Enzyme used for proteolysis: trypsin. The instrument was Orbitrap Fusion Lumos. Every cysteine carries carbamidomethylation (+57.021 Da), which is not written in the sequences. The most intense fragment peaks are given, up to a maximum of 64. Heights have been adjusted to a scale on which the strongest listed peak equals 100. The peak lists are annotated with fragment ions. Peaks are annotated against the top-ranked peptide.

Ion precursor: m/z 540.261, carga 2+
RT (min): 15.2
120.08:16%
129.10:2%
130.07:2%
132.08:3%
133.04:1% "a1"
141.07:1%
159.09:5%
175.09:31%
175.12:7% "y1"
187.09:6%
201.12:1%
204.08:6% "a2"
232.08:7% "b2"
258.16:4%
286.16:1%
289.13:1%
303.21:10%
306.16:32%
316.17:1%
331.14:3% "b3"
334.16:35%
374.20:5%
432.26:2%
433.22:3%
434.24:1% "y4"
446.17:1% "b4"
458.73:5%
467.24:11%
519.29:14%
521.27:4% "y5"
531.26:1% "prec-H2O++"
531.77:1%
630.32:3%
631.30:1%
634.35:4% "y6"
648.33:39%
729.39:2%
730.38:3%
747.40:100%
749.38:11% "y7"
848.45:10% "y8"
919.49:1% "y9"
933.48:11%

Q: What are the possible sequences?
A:
1) CAVDLSSATR [99%]
Probably mixed in: FWVESEKR/2 at m/z 540.78, with 303.21 = y2, 334.16 = b2, 432.26 = y3, 433.22 = b3, 519.29 = y4, 648.33 = y5, 747.40 = y6, 933.48 = y7